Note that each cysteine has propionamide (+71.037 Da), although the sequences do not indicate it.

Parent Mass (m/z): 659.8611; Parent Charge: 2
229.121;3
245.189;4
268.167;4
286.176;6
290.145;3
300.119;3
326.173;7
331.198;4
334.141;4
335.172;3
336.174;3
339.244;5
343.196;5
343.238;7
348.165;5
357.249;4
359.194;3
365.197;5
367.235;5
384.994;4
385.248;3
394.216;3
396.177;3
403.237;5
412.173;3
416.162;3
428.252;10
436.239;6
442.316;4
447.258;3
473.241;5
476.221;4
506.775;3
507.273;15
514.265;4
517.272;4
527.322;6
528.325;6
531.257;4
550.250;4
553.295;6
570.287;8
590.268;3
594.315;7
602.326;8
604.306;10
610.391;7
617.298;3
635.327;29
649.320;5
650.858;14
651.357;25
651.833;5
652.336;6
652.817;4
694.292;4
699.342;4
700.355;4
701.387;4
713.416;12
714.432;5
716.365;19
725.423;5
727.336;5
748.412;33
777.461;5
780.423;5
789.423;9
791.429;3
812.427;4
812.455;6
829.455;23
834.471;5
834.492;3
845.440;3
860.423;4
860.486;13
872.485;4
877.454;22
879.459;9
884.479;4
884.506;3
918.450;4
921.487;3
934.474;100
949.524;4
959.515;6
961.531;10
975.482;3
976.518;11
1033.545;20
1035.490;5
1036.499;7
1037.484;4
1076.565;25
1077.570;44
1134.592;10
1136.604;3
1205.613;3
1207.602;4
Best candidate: QITFLNAQIDR
Confidence: 99%
Calculated monoisotopic mass: 1317.7041 Da
Precursor error: +2.7 ppm
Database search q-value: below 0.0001
Source protein: Regulator of G-protein signaling 6 (RGS6, P49758)
Protein positions: 264-274
Organism: Homo sapiens
Order not shown by the fragments: Q1-I2, A7-Q8, D10-R11
Interpreted peaks: {"290.145": "y2", "403.237": "y3", "602.326": "y5", "716.365": "y6", "829.455": "y7", "976.518": "y8", "1077.570": "y9", "343.196": "b3", "514.265": "y4-NH3", "699.342": "y6-NH3", "812.427": "y7-NH3", "326.173": "b3-NH3", "473.241": "b4-NH3", "700.355": "b6-NH3", "650.858": "precursor-H2O^2", "651.357": "precursor-NH3^2"}

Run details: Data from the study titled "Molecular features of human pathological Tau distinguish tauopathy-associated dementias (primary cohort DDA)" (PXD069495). Material from Homo sapiens was analysed. The sample: material: cerebral cortex; clinical group: Alzheimer disease; extract: sarkosyl-insoluble fraction. Digest: trypsin. Acquisition instrument: timsTOF Pro.